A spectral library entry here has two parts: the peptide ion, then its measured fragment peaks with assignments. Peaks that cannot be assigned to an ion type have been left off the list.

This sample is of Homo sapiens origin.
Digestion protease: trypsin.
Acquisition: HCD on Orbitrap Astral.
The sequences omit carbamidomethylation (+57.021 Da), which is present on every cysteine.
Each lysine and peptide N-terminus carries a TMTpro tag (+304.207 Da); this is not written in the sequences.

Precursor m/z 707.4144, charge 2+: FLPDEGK
mass_to_charge 305.213 | intensity 2153 | ion whole tag
mass_to_charge 342.128 | intensity 321 | ion internal PDE
mass_to_charge 424.287 | intensity 3415 | ion a1
mass_to_charge 451.321 | intensity 1806 | ion y1
mass_to_charge 452.282 | intensity 10000 | ion b1
mass_to_charge 508.341 | intensity 2450 | ion y2
mass_to_charge 537.374 | intensity 1580 | ion a2
mass_to_charge 565.364 | intensity 6122 | ion b2
mass_to_charge 619.374 | intensity 574 | ion y3-H2O
mass_to_charge 637.384 | intensity 2999 | ion y3
mass_to_charge 735.386 | intensity 701 | ion y4-NH3
mass_to_charge 777.446 | intensity 2190 | ion b4
mass_to_charge 849.462 | intensity 7011 | ion y5
mass_to_charge 906.482 | intensity 813 | ion b5
mass_to_charge 962.547 | intensity 1035 | ion y6
Chance of being right: 99%